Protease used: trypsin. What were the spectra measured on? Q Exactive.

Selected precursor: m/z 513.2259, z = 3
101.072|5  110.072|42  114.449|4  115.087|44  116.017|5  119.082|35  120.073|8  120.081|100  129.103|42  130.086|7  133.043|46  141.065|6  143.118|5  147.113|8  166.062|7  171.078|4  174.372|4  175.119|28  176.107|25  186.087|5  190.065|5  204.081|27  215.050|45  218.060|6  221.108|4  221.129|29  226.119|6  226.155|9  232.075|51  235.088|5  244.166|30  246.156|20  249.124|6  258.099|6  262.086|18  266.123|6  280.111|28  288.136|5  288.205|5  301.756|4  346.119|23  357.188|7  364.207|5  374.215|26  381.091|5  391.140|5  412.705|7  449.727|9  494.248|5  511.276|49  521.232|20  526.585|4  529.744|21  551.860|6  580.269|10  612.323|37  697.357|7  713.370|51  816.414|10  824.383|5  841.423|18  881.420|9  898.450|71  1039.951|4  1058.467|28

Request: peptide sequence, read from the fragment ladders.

In neutral form, the 3+ precursor at m/z 513.2259 has a mass of 1536.656 Da.

y ions read from the C-terminal end; the starting point is water plus a proton (19.018):
y1 175.119: +156.101 = R
y2 246.156: +71.037 = A
y3 374.215: +128.059 = Q
y4 511.276: +137.061 = H
y5 612.323: +101.047 = T
y6 713.370: +101.047 = T
y7 841.423: +128.053 = Q
y8 898.450: +57.027 = G
Final y -> MH+: 639.21 = an unread stretch

What the steps support is [639.21]GQTTHQAR; they leave the rest open.

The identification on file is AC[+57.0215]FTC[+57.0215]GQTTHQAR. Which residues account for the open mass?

639.21 Da is AC[+57.0215]FTC[+57.0215], whose residues add up to 639.215.
Calculated mass 1536.656 Da; observed 1536.656 Da.

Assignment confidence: 99%
Peak identities: immonium Q = 101.072 | immonium H = 110.072 | immonium F = 120.081 | immonium C(cam) = 133.043 | y1 = 175.119 | int. GQ = 186.087 | int. C[+57.0215]G-CO = 190.065 | a2 = 204.081 | int. C[+57.0215]G = 218.060 | int. FT-CO = 221.129 | b2 = 232.075 | y2 = 246.156 | int. FT = 249.124 | int. TC[+57.0215] = 262.086 | int. HQ = 266.123 | int. C[+57.0215]GQ = 346.119 | y6^2+ = 357.188 | y3 = 374.215 | y7-NH3^2+ = 412.705 | y8^2+ = 449.727 | y4-NH3 = 494.248 | y4 = 511.276 | y9-NH3^2+ = 521.232 | y9^2+ = 529.744 | y10^2+ = 580.269 | y5 = 612.323 | y6 = 713.370 | y7 = 841.423 | y8-NH3 = 881.420 | y8 = 898.450